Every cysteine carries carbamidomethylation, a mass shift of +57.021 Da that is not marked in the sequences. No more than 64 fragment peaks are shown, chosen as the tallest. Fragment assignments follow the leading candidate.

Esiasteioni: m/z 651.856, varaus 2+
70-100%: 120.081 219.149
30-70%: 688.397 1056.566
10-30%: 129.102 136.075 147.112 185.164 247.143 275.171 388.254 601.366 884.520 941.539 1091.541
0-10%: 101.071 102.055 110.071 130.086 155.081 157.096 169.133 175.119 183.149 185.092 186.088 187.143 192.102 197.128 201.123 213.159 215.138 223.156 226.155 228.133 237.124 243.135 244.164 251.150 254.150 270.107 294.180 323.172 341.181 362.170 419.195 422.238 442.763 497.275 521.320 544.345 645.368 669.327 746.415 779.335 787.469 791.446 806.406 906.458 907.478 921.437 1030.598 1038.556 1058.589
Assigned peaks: a2+ = 219.149, F immonium = 120.081, y12+ = 1056.566, y8+ = 688.397, y11+ = 941.539, b2+ = 247.143, y10+ = 884.520, int VI-CO = 185.164, y1-H2O+ = 129.102, y7+ = 601.366, y3+ = 275.171, y4+ = 388.254, y1+ = 147.112, y10++ = 442.763, b3+ = 362.170, int VI = 213.159, int PV-CO = 169.133, int GV = 157.096, y9+ = 787.469, y12-H2O+ = 1038.556, int GPVS = 341.181, int PV = 197.128, y1-NH3+ = 130.086, y6+ = 544.345, int DGP = 270.107, b4+ = 419.195, int GP = 155.081, y2-NH3+ = 201.123, int GPV = 254.150
Best candidate: FVDGPVSGGVIGAK - 0.99
Molecular formula: C59H95N15O18; Theoretical neutral mass: 1301.6980 Da; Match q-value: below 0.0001; Precursor neutral mass: 1301.697 Da

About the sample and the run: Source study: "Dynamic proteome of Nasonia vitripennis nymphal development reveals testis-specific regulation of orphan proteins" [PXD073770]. Species sampled: Nasonia vitripennis. Digestion of the proteins employed trypsin. For these measurements the instrument was Q Exactive HF.